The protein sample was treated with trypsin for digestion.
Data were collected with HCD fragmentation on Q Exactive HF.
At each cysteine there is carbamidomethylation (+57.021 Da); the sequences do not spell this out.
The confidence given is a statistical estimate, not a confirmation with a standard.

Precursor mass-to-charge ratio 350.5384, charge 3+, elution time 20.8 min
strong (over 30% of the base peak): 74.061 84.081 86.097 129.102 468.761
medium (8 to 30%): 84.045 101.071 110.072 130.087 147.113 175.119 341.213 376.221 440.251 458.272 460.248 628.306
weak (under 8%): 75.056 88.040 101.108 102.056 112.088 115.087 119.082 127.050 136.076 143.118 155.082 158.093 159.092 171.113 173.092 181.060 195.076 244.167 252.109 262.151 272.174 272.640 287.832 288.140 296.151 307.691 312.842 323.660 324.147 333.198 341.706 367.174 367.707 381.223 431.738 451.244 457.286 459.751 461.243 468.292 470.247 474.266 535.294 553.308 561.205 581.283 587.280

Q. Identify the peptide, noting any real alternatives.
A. LGQHRPVSR (99%)

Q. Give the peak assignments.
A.
84.045	imm(Q-NH3)
86.097	imm(L/I)
101.071	imm(Q)
110.072	imm(H)
112.088	imm(R-NH3)
143.118	a2
158.093	y1-NH3
171.113	b2
175.119	y1
262.151	y2
307.691	y5²⁺
312.842	y8³⁺
367.707	y6-NH3²⁺
376.221	y6²⁺
431.738	y7-NH3²⁺
440.251	y7²⁺
458.272	y4
459.751	y8-H2O²⁺
460.248	y8-NH3²⁺
468.761	y8²⁺